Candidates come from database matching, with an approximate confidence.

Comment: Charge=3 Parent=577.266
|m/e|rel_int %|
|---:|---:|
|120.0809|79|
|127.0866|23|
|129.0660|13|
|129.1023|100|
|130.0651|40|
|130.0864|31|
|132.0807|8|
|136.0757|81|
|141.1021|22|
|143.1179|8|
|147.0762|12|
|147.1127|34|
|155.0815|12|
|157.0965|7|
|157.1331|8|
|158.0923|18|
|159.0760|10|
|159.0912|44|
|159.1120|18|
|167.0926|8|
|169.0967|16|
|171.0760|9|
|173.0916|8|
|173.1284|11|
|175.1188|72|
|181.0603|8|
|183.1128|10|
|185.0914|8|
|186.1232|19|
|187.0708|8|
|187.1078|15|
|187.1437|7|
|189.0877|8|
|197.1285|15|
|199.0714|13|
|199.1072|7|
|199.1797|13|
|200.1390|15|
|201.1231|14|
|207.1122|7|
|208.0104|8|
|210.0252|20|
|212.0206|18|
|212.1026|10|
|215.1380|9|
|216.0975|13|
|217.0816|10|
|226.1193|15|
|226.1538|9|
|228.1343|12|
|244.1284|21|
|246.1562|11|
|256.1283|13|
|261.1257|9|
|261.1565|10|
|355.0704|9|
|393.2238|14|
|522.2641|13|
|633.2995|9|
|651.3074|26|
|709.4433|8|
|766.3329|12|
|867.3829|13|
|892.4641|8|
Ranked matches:
1. [+57.0215]-VSKSAWM[+15.9949]TDEEFAR (0.65)
2. VSK[+57.0215]SAWM[+15.9949]TDEEFAR (0.15)
3. [+57.0215]-VSKSAW[+15.9949]MTDEEFAR (0.05)
Localization is not certain.
Measured neutral mass: 1728.776 Da
Labelled peaks for the first candidate: imm F at 120.0809, a1 at 129.1023, b1 at 157.0965, y1-NH3 at 158.0923, imm W at 159.0912, y1 at 175.1188, b2-H2O at 226.1193, b2 at 244.1284, y2 at 246.1562, y3 at 393.2238, y4 at 522.2641, y5-H2O at 633.2995, y5 at 651.3074, y6 at 766.3329, y7 at 867.3829

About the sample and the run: Protease: trypsin. Dissociation method: HCD.